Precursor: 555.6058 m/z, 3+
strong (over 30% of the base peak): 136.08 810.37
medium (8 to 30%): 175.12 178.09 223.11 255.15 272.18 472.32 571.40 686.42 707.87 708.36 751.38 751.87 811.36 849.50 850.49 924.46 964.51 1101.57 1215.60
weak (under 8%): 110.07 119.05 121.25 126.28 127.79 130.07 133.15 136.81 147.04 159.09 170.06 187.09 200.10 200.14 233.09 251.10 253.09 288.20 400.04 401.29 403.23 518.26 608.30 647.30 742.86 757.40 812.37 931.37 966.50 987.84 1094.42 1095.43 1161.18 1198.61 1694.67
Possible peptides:
* YSAQNHDYDVALLR, probability 0.99
PTMs: none
Elemental formula: C73H109N21O24
Calculated mass: 1663.7954 Da
Explained intensity: 59%
Cleavages seen: 12 of 13
Source protein: Transmembrane protease serine 5 (TMPRSS5, Q9H3S3)
Protein positions: 300-313
Species: Homo sapiens
Fragment ions: H immonium (110.07), Y immonium (136.08), y1 (175.12), internal AQ (200.10), a2 (223.11), b2-18 (233.09), b2 (251.10), internal HD (253.09), y2 (288.20), y3 (401.29), y4 (472.32), y5 (571.40), y10^2+ (608.30), y6 (686.42), y12^2+ (707.87), y13-17^2+ (742.86), y13^2+ (751.38), y7 (849.50), y8 (964.51), b9 (1094.42), b9 iso1 (1095.43), y9 (1101.57), y10-17 (1198.61), y10 (1215.60)

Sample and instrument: The sample was taken from Homo sapiens. Frag. method: HCD.